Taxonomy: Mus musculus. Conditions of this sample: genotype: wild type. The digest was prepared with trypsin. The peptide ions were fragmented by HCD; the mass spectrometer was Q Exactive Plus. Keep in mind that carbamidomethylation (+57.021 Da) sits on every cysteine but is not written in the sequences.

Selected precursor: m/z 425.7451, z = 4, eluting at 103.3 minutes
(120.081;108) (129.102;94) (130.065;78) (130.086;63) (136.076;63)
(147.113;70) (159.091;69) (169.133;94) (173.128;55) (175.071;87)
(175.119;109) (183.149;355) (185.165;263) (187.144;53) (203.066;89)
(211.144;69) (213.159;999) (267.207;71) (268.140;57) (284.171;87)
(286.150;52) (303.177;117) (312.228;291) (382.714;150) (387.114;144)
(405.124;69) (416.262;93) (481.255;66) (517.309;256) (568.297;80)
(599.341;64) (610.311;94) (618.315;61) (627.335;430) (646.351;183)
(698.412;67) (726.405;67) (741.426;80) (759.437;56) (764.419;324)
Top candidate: QRVWGVPIPVFHHK - 99%
Mods: none
Elemental formula: C82H122N24O16
Monoisotopic mass: 1698.9471 Da
Error: +2.5 ppm
Protein: Isoleucine--tRNA ligase, mitochondrial (Iars2, Q8BIJ6)
Protein's organism: Mus musculus
Neutral mass: 1698.951 Da
Residues whose order the peaks leave open: Q1-G5, P7-I8, P9-V10, F11-H12
Ion assignments:
(120.081;108)(immonium F) (129.102;94)(y(1)-H2O) (130.065;78)(none) (130.086;63)(y(1)-NH3) (136.076;63)(none)
(147.113;70)(y(1)) (159.091;69)(immonium W) (169.133;94)(none) (173.128;55)(none) (175.071;87)(none)
(175.119;109)(none) (183.149;355)(none) (185.165;263)(none) (187.144;53)(none) (203.066;89)(none)
(211.144;69)(none) (213.159;999)(none) (267.207;71)(none) (268.140;57)(b(2)-NH3) (284.171;87)(y(2))
(286.150;52)(none) (303.177;117)(none) (312.228;291)(none) (382.714;150)(y(6)^2+) (387.114;144)(none)
(405.124;69)(none) (416.262;93)(none) (481.255;66)(int(PVFH)) (517.309;256)(none) (568.297;80)(y(4))
(599.341;64)(a(5)) (610.311;94)(b(5)-NH3) (618.315;61)(int(PVFHH)) (627.335;430)(b(5)) (646.351;183)(none)
(698.412;67)(a(6)) (726.405;67)(b(6)) (741.426;80)(none) (759.437;56)(none) (764.419;324)(y(6))
Likely also present: DSDSILETLQR (3+), giving 175.119 y(1), 203.066 b(2), 303.177 y(2), 405.124 b(4), 416.262 y(3), 517.309 y(4), 646.351 y(5), 759.437 y(6)